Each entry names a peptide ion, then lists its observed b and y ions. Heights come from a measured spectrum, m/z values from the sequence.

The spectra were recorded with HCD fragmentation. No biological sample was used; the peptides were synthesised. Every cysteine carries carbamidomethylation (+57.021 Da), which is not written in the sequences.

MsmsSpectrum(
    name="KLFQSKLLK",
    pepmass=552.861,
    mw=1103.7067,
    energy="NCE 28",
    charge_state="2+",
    data=[(863.535, 100, "y7"), (976.619, 61, "y8"), (147.113, 53, "y1"), (958.608, 43, "b8"), (845.524, 26, "b7"), (242.186, 21, "b2"), (488.813, 20, "y8^2+"), (716.466, 20, "y6"), (260.197, 18, "y2"), (588.408, 16, "y5"), (732.440, 14, "b6"), (479.808, 12, "b8^2+"), (423.266, 9, "b7^2+"), (432.271, 9, "y7^2+"), (604.345, 9, "b5"), (373.281, 8, "y3"), (389.255, 7, "b3")]
)

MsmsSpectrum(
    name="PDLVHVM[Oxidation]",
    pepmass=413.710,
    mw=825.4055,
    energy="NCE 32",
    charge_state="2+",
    data=[(402.181, 100, "y3"), (166.053, 86, "y1"), (729.360, 81, "y6"), (213.087, 75, "b2"), (265.122, 47, "y2"), (326.171, 37, "b3"), (562.298, 36, "b5"), (281.653, 31, "b5^2+"), (614.333, 27, "y5"), (501.249, 22, "y4"), (425.239, 17, "b4")]
)

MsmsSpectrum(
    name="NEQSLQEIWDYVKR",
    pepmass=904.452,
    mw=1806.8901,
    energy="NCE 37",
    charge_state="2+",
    data=[(565.346, 100, "y4"), (866.452, 59, "y6"), (175.119, 58, "y1"), (1108.579, 53, "y8"), (979.536, 52, "y7"), (244.093, 48, "b2"), (1236.637, 43, "y9"), (1436.753, 36, "y11"), (372.151, 35, "b3"), (680.373, 31, "y5"), (1349.721, 27, "y10"), (459.183, 15, "b4"), (303.214, 14, "y2"), (402.282, 13, "y3"), (1564.812, 3, "y12")]
)

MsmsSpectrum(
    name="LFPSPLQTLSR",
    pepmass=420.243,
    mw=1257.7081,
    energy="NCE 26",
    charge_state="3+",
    data=[(476.283, 100, "y4"), (407.743, 51, "y7^2+"), (261.160, 50, "b2"), (604.341, 47, "y5"), (814.478, 40, "y7"), (499.785, 38, "y9^2+"), (375.235, 36, "y3"), (542.297, 23, "b5"), (175.119, 17, "y1"), (451.259, 15, "y8^2+"), (901.510, 13, "y8"), (655.381, 10, "b6"), (717.425, 9, "y6"), (262.151, 8, "y2"), (445.245, 8, "b4"), (884.488, 6, "b8")]
)

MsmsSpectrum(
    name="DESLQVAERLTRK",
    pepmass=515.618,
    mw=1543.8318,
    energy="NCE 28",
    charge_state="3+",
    data=[(650.888, 100, "y11^2+"), (550.830, 31, "y9^2+"), (245.077, 24, "b2"), (607.372, 22, "y10^2+"), (486.801, 13, "y8^2+"), (332.109, 7, "b3"), (437.267, 7, "y7^2+"), (147.113, 3, "y1"), (401.748, 1, "y6^2+"), (715.410, 1, "y12^2+")]
)